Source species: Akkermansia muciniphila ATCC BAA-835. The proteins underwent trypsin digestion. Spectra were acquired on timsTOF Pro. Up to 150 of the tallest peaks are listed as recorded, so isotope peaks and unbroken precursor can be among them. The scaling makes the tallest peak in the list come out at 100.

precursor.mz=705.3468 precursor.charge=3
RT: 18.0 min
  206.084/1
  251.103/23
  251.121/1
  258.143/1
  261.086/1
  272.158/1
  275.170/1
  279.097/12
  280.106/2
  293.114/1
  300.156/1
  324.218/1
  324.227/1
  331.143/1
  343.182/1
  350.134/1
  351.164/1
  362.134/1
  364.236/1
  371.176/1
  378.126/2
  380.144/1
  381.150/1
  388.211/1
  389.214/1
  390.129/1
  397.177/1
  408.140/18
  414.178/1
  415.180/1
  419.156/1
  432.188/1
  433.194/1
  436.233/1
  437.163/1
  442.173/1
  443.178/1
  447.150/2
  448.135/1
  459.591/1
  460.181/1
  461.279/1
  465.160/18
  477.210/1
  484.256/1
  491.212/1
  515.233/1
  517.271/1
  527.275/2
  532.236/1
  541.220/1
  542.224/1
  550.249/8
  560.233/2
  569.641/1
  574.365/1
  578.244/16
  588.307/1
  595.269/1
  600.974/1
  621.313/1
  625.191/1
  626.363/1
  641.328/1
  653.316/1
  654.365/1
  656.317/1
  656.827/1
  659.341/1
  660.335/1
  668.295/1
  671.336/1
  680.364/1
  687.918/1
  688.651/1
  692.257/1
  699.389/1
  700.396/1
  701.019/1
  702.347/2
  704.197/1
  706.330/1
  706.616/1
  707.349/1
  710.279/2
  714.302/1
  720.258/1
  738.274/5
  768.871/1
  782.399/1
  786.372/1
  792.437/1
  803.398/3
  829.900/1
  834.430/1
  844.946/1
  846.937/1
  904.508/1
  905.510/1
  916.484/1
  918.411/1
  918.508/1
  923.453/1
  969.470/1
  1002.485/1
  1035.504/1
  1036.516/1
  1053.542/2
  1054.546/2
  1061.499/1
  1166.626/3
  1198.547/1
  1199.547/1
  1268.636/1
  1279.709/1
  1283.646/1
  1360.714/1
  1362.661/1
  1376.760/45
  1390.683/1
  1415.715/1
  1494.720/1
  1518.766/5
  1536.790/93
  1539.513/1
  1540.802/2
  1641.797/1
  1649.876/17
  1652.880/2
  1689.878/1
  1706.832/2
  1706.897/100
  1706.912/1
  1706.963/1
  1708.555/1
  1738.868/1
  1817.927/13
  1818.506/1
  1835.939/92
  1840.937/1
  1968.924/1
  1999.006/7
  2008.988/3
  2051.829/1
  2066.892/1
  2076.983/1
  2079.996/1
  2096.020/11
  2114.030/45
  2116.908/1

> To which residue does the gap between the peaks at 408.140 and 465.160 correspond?
The spacing of 57.020 matches glycine (G), whose residue mass is 57.021.

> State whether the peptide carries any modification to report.
Yes, it is modified: carbamidomethylation on C6.

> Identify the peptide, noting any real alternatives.
DYEGIC(cam)PIIHITNAQNQK (almost certain, 99%)

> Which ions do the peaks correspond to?
| m/z | ion |
|---|---|
| 1706.897 | y15+ |
| 1536.790 | y13+ |
| 1835.939 | y16+ |
| 2114.030 | precursor+ |
| 1376.760 | y12+ |
| 251.103 | a2+ |
| 408.140 | b3+ |
| 465.160 | b4+ |
| 1649.876 | y14+ |
| 578.244 | b5+ |
| 1817.927 | y16-H2O+ |
| 279.097 | b2+ |
| 550.249 | a5+ |
| 1999.006 | y17+ |
| 738.274 | b6+ |
| 803.398 | y7+ |
| 1166.626 | y10+ |
| 1053.542 | y9+ |
| 560.233 | b5-H2O+ |
| 702.347 | y6+ |
| 1054.546 | y9+ iso1 |
| 447.150 | b4-H2O+ |
| 527.275 | y9++ |
| 710.279 | a6+ |
| 916.484 | y8+ |
| 371.176 | IC(cam)P internal |
| 390.129 | b3-H2O+ |
| 1279.709 | y11+ |
| 517.271 | y4+ |
| 261.086 | b2-H2O+ |
| 569.641 | y15+++ |
| 1689.878 | y15-NH3+ |
| 588.307 | y5+ |
| 1198.547 | b10+ |
| 460.181 | EGIC(cam) internal |
| 720.258 | b6-H2O+ |
| 484.256 | IC(cam)PI internal |
| 380.144 | a3+ |
| 1061.499 | b9+ |
| 1036.516 | y9-NH3+ |
| 293.114 | YE internal |
| 1199.547 | b10+ iso1 |
| 574.365 | PIIHI internal |
| 300.156 | EGI internal |
| 656.317 | b11++ |
| 331.143 | GIC(cam) internal |
| 275.170 | y2+ |
| 258.143 | y2-NH3+ |
| 437.163 | a4+ |
| 364.236 | IIH internal |
| 680.364 | y12-NH3++ |
| 786.372 | y7-NH3+ |
| 844.946 | y15-H2O++ |
| 350.134 | YEG internal |
| 324.227 | PII internal |